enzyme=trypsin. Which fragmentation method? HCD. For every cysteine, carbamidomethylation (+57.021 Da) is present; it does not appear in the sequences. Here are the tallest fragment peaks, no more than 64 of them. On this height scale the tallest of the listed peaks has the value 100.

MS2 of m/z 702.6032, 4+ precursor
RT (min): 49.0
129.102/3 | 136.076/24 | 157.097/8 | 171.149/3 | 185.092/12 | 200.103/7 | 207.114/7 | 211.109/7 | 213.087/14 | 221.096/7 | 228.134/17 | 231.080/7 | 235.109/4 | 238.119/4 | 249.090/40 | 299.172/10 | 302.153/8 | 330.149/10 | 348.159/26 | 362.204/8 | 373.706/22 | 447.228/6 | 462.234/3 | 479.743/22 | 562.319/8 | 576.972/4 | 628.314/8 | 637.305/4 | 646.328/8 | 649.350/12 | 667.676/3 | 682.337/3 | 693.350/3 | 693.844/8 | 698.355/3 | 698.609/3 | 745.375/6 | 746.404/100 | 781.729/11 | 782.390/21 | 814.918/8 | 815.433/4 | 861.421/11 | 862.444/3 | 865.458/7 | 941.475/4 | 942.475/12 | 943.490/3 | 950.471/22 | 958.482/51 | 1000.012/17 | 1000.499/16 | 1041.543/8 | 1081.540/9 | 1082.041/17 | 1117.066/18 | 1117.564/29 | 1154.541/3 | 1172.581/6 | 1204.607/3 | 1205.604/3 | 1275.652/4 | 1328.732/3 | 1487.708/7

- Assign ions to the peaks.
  {"y_7": 746.404, "y_9": 958.482, "b_2": 249.090, "y_20^2+ isotope": 1117.564, "b_3": 348.159, "Imm-Y": 136.076, "y_7^2+": 373.706, "y_17^2+": 950.471, "y_9^2+": 479.743, "y_20^2+": 1117.066, "y_19^2+ isotope": 1082.041, "internal-VQ": 228.134, "y_18^2+": 1000.012, "internal-PD": 213.087, "y_6": 649.350, "b_2-CH4SO": 185.092, "y_8": 861.421, "b_3-H2O": 330.149, "internal-VQA": 299.172, "y_19^2+": 1081.540, "b_6-H2O": 628.314, "y_5": 562.319, "y_14^2+": 814.918, "internal-VG": 157.097, "b_6": 646.328, "y_3": 362.204, "a_2": 221.096, "b_2-H2O": 231.080, "internal-QA": 200.103, "internal-AY-CO": 207.114, "b_4": 447.228, "y_21-NH3^2+": 1172.581, "internal-AY": 235.109, "internal-VQAY": 462.234, "y_1-H2O": 129.102}

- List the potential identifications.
  M[+15.9949]TVVQAYVGDVHYKEIPDPSSINTK (very strong)

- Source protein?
  Plasma membrane calcium-transporting ATPase 2 (ATP2B2, Q01814), residues 509 to 533.

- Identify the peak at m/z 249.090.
  Assignment for m/z 249.090: b_2, i.e. the first 2 residues (MT), charge 1+.

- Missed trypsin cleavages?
  1 (after K14).